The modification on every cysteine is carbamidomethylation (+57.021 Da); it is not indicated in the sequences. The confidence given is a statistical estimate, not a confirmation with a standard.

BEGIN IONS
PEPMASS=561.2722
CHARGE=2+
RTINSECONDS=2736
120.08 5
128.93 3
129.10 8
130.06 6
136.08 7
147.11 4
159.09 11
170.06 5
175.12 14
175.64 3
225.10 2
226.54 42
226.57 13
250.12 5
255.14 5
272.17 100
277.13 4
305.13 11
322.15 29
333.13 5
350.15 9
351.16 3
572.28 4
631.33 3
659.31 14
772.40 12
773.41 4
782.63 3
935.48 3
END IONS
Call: WYISGAGDPR
Conf.: near certain, 99%
Modified residues: none | Chemical formula: C51H72N14O15 | Theoretical neutral mass: 1120.5302 Da | Precursor error: -0.3 ppm | Intensity explained: 61% | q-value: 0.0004
Identified fragments: 175.12: y1, 272.17: y2, 572.28: y6, 659.31: y7, 772.40: y8, 350.15: b2, 255.14: y2-NH3, 322.15: a2, 136.08: imm(Y), 159.09: imm(W)

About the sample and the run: Material from Fomitopsis pinicola was analysed. Digestion was done with trypsin. Measurements were performed with Orbitrap Exploris 480 as the instrument.